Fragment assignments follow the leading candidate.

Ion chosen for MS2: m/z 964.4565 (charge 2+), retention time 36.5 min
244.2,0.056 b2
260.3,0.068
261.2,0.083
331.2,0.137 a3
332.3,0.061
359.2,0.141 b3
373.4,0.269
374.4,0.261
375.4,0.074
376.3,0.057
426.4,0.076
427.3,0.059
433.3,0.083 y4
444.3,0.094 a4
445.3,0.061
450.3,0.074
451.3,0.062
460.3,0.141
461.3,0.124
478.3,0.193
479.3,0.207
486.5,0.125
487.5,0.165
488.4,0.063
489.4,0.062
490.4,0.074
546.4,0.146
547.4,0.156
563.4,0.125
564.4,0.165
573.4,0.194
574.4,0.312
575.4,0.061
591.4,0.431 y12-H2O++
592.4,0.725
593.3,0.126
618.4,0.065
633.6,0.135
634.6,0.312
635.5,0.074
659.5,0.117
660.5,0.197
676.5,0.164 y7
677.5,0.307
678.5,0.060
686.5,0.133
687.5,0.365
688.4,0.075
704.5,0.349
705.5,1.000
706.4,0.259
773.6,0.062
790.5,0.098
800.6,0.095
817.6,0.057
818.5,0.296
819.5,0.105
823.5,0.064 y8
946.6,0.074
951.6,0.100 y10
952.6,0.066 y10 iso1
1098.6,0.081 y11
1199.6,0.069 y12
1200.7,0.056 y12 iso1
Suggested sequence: DQDLEQTFGAFGSVQSAK
Assignment confidence: very likely, 90%
Could also be: none
Share of listed intensity explained: 15%
Cleavages seen: 8 of 17
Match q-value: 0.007
Measured neutral mass: 1926.898 Da

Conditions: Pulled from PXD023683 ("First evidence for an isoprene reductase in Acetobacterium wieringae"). Sample conditions: organism: enrichment culture (Acetobacterium wieringae and Comamonas sp.); material: cells; medium: H2/bicarbonate minimal medium; treatment: no isoprene; time: 10 days. Cleaved with trypsin. Which instrument and fragmentation? Orbitrap Fusion Lumos and HCD. Fragment m/z values are accurate only to about 0.5.